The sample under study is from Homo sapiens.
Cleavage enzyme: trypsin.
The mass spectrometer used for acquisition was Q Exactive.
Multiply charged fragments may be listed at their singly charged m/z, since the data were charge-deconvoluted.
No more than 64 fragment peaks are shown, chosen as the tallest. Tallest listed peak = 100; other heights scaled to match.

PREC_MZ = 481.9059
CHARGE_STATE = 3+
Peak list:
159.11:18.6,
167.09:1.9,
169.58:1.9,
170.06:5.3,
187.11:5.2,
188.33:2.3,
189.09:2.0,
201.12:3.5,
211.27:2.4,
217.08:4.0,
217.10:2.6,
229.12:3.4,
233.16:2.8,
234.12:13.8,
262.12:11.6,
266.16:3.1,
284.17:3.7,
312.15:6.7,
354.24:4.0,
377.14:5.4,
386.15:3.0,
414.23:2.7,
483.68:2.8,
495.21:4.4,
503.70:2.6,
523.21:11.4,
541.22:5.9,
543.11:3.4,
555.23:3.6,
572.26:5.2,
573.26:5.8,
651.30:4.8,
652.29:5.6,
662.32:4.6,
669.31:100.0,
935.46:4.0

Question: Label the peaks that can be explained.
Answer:
  284.17 y2
  572.26 y5
  669.31 y6
  262.12 b2
  377.14 b3
  266.16 y2-H2O
  555.23 y5-NH3
  573.26 b5-H2O
  234.12 a2
  201.12 internal DL-CO
  229.12 internal DL
  523.21 internal PCANH

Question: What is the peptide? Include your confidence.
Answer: NFDLTAIPCANHK (confidence 0.99)

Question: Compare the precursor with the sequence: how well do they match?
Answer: Taking 481.9065 as the calculated m/z, the error equals -1.2 ppm.

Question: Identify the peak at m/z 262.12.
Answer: It is b2 at m/z 262.12: the first 2 residues (NF), charge 1+.